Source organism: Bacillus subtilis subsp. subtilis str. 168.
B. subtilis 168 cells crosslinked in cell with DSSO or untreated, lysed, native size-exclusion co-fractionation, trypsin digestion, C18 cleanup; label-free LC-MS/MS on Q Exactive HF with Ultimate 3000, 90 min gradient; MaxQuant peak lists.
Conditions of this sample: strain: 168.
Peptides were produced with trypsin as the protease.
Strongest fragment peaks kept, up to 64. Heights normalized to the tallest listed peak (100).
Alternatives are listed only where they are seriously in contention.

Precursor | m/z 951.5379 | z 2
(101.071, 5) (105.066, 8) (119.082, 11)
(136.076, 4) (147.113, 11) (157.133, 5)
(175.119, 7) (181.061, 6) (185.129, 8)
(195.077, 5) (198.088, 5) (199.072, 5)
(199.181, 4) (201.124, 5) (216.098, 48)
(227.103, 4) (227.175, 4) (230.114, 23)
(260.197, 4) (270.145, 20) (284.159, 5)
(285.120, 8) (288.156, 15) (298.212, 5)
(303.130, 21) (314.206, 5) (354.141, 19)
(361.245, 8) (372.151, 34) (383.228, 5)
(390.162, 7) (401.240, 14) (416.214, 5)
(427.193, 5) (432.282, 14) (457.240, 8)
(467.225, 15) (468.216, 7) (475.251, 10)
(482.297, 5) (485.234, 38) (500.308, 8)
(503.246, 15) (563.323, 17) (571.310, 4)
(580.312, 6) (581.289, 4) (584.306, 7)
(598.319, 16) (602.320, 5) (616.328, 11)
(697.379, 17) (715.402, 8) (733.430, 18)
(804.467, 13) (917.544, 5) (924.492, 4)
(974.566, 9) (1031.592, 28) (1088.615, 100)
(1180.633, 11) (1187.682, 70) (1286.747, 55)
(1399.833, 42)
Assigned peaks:
1088.615	y(12)
1187.682	y(13)
1286.747	y(14)
216.098	b(2)
1399.833	y(15)
485.234	b(5)-H2O
372.151	b(4)-H2O
1031.592	y(11)
303.130	b(3)
270.145	int SSI-H2O
733.430	y(7)
563.323	y(5)
598.319	b(6)-H2O
503.246	b(5)
288.156	int SSI
432.282	y(4)
401.240	int SSII
804.467	y(8)
147.113	y(1)
616.328	b(6)
475.251	a(5)
974.566	y(10)
285.120	b(3)-H2O
361.245	y(3)
715.402	b(7)
185.129	int LA
390.162	b(4)
917.544	y(9)
101.071	imm. Q
201.124	int SI
157.133	int LA-CO
416.214	int QSSI
199.072	b(2)-NH3
198.088	b(2)-H2O
314.206	int SII
260.197	y(2)
199.181	int II-CO
227.175	int II
Sequence: SQSSIIVVGGGLAGLMATIK (prob. 99%)
Chemical formula: C83H148N22O26S
Calculated mass: 1901.0656 Da
Error: -2.3 ppm
Share of listed intensity explained: 77%
Cleavages seen: 17 of 19
Protein match: Succinate dehydrogenase flavoprotein subunit (sdhA, P08065)
Observed mass: 1901.061 Da